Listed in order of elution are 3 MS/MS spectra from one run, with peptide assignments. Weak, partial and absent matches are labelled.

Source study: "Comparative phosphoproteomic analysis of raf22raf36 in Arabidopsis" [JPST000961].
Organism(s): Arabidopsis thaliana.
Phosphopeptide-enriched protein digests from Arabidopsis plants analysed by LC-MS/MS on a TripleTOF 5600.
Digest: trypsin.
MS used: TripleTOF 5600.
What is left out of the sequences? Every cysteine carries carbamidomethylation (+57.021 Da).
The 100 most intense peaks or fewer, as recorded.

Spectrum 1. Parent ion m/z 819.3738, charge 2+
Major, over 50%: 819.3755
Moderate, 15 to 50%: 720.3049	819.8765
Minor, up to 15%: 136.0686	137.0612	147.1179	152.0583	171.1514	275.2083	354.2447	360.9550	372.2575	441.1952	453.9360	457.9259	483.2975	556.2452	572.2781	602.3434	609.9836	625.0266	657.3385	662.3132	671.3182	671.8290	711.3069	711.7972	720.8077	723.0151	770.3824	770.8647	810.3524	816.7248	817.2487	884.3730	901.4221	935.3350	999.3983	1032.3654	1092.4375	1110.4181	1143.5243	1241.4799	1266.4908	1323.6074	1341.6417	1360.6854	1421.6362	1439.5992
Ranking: {"VVPTNQDS(+79.97)DTEPKK": "fairly high"}
Theoretical neutral mass: 1636.7345 Da
Error: -0.9 ppm
Cleavages seen: 7 of 13
Precursor neutral mass: 1636.733 Da
Ion assignments:
| m/z | ion |
|---|---|
| 171.1514 | a2 |
| 275.2083 | y2 |
| 372.2575 | y3 |
| 483.2975 | y4-H2O |
| 572.2781 | y10-H3PO4 2+ |
| 602.3434 | y5 |
| 671.3182 | y12-H3PO4 2+ |
| 711.3069 | y12-H2O 2+ |
| 711.7972 | y12-NH3 2+ |
| 720.3049 | y12 2+ |
| 720.8077 | y12 2+ isotope |
| 770.3824 | precursor-H3PO4 2+ |
| 810.3524 | precursor-H2O 2+ |
| 819.3755 | precursor 2+ |
| 819.8765 | precursor 2+ isotope |
| 884.3730 | y7 |
| 901.4221 | y8-H3PO4 |
| 999.3983 | y8 |
| 1110.4181 | y9-NH3 |
| 1143.5243 | y10-H3PO4 |
| 1241.4799 | y10 |
| 1266.4908 | b11 |
| 1341.6417 | y12-H3PO4 |
| 1439.5992 | y12 |

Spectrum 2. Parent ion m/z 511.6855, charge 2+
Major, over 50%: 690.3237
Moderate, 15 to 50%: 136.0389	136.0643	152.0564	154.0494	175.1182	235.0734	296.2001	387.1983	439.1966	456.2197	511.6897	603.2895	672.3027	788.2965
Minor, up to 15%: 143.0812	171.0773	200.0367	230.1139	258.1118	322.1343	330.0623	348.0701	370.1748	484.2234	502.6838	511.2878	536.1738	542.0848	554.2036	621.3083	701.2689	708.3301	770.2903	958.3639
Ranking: {"SM(+15.99)SFS(+79.97)PDR": "high"}
Theoretical neutral mass: 1021.3576 Da
Error: -1.1 ppm
Cleavages seen: 5 of 7
Precursor neutral mass: 1021.356 Da
Ion assignments:
| m/z | ion |
|---|---|
| 171.0773 | b2-CH4SO |
| 175.1182 | y1 |
| 235.0734 | b2 |
| 370.1748 | y3-NH3 |
| 387.1983 | y3 |
| 456.2197 | y4-H3PO4 |
| 502.6838 | precursor-H2O 2+ |
| 554.2036 | y4 |
| 603.2895 | y5-H3PO4 |
| 690.3237 | y6-H3PO4 |
| 701.2689 | y5 |
| 770.2903 | y6-H2O |
| 788.2965 | y6 |

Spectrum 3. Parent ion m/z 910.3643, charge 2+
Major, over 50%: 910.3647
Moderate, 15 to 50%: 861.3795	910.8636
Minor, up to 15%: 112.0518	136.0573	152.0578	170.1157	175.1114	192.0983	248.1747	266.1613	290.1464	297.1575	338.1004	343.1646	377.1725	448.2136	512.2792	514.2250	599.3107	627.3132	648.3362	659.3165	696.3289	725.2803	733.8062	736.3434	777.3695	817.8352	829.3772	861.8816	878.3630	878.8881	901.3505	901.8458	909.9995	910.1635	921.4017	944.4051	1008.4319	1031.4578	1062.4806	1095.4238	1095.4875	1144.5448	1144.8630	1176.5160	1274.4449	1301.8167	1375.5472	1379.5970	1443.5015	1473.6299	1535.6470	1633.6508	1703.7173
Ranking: {"S(+79.97)VSSGNLSSM(+15.99)DM(+15.99)VEHK": "low", "SVS(+79.97)SGNLSSM(+15.99)DM(+15.99)VEHK": "very low", "SVSS(+79.97)GNLSSM(+15.99)DM(+15.99)VEHK": "very low"}
The site of the modification is ambiguous.
Precursor neutral mass: 1818.714 Da
Ion assignments (best match):
| m/z | ion |
|---|---|
| 266.1613 | y2-H2O |
| 343.1646 | b4-H3PO4 |
| 512.2792 | y4 |
| 514.2250 | b6-H3PO4 |
| 627.3132 | b7-H3PO4 |
| 659.3165 | y5 |
| 725.2803 | b7 |
| 733.8062 | y13 2+ |
| 861.3795 | precursor-H3PO4 2+ |
| 861.8816 | precursor-H3PO4 2+ isotope |
| 878.3630 | precursor-CH4SO 2+ |
| 901.3505 | precursor-H2O 2+ |
| 901.8458 | precursor-NH3 2+ |
| 910.3647 | precursor 2+ |
| 910.8636 | precursor 2+ isotope |
| 944.4051 | y8-CH4SO |
| 1008.4319 | y8 |
| 1095.4238 | y9 |
| 1379.5970 | y12 |
| 1535.6470 | y14-H2O |